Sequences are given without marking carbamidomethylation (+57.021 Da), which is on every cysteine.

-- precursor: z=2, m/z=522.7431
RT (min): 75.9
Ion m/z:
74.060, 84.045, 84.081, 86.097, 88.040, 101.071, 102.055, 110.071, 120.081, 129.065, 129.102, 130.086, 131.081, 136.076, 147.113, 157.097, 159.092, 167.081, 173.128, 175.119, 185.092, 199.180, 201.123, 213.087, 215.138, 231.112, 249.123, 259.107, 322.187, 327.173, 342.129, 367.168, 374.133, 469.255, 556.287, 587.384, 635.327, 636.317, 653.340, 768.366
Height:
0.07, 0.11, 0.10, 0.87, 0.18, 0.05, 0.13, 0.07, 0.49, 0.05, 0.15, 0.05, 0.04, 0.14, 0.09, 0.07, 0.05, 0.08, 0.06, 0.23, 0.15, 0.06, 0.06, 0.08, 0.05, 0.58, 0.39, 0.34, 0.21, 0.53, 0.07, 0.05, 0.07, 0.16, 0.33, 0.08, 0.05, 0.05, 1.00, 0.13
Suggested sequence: EFDPSFFR
Confidence: 0.99
Alternatives: none
Elemental formula: C50H65N11O14
Theoretical neutral mass: 1043.4712 Da
Matched intensity: 64%
Bond coverage: 6 of 7
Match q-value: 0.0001
Source protein: Acid phosphatase (GL50803_0011599, A8BDL2)
Location: 120-127
Peak identities: {"175.119": "y1", "322.187": "y2", "469.255": "y3", "556.287": "y4", "653.340": "y5", "327.173": "y5++", "768.366": "y6", "635.327": "y5-H2O", "636.317": "y5-NH3", "259.107": "b2-H2O", "374.133": "b3-H2O", "102.055": "a1", "249.123": "a2", "157.097": "internal PS-CO", "167.081": "internal PS-H2O", "185.092": "internal PS", "213.087": "internal DP", "84.045": "immonium E-H2O", "88.040": "immonium D", "120.081": "immonium F"}

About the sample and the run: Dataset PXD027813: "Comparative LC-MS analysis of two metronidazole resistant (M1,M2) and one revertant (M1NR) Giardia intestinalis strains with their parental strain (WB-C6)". Sample source (organism): Giardia lamblia ATCC 50803. Sample conditions: material: trophozoite cells; medium: TYI-S-33; strain: WB-C6; genotype: parental, metronidazole sensitive. The digestion used trypsin. Instrument: Q Exactive Plus; fragmentation: HCD.